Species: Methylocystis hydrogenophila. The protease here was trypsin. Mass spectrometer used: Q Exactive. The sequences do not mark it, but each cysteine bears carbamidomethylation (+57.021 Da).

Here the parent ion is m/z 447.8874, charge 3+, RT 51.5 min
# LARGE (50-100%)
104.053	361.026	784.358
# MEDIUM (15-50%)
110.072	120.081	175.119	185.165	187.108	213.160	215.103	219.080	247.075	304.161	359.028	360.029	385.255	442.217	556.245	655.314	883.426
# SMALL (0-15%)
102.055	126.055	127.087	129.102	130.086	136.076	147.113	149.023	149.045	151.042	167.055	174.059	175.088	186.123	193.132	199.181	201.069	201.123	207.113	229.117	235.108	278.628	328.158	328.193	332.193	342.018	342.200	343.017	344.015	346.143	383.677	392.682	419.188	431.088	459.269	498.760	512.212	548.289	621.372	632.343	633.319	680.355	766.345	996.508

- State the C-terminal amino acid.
  R (arginine).

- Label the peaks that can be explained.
  y(1) at 175.12; y(2) at 304.16; y(3) at 419.19; y(4) at 556.25; y(4)^2+ at 278.63; y(5) at 655.31; y(5)^2+ at 328.16; y(6) at 784.36; y(6)^2+ at 392.68; y(7) at 883.43; y(7)^2+ at 442.22; y(8) at 996.51; y(8)^2+ at 498.76; y(9)^2+ at 548.29; b(2) at 247.08; b(3) at 346.14; y(6)-H2O at 766.35; y(6)-H2O^2+ at 383.68; a(2) at 219.08; int VL-CO at 185.17; int DV-CO at 187.11; int VE-CO at 201.12; int VL at 213.16; int DV at 215.10; int VE at 229.12; int LVE at 342.20; imm. E at 102.06; imm. M at 104.05; imm. H at 110.07

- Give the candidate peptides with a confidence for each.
  MDVLVEVHN(+0.98)ER
Confidence: near certain, 99%

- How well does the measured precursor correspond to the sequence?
  Using the theoretical m/z of 447.8871, one obtains an error of +0.7 ppm.